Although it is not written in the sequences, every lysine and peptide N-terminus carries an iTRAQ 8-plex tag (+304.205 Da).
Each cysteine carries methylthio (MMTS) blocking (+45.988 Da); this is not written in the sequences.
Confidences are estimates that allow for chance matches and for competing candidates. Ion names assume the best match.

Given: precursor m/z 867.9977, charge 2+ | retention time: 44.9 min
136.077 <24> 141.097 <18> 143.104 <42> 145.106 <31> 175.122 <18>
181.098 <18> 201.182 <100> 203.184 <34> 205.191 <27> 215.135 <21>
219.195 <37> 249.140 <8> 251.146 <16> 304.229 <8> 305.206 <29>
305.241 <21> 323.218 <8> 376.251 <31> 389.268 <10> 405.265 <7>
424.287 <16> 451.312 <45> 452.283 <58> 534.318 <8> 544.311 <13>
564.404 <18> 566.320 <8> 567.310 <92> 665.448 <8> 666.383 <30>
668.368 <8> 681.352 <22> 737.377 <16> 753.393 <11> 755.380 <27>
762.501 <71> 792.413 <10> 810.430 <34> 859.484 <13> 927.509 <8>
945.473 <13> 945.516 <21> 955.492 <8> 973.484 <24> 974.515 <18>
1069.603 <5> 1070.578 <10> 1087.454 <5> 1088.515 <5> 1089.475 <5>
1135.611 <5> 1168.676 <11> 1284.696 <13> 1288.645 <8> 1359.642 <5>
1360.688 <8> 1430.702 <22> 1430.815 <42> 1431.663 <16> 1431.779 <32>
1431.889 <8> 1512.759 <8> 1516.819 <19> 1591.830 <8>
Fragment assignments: 451.312 y1 +K, 564.404 y2 +I, 665.448 y3 +T, 762.501 y4 +P, 1069.603 y7 +SGY, 1168.676 y8 +V, 452.283 b1 +F, 567.310 b2 +D, 666.383 b3 +V, 753.393 b4 +S, 810.430 b5 +G, 973.484 b6 +Y, 1284.696 b9 +PTI, 792.413 b5-H2O, 955.492 b6-H2O, 424.287 a1, 859.484 precursor-NH3++, 136.077 imm(Y)
Best candidate: FDVSGYPTIK - tentative / FDVSGYPTLK - tentative
Neutral mass: 1733.981 Da

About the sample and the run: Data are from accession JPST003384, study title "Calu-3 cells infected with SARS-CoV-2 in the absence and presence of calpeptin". The sample analysed here came from Homo sapiens. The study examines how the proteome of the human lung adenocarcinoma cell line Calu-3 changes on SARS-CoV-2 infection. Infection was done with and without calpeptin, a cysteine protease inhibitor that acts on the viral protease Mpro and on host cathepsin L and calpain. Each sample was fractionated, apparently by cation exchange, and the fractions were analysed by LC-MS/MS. Conditions of this sample: strain: Calu-3; material: cells. Proteolytic enzyme: trypsin. The mass spectrometer was TripleTOF 5600.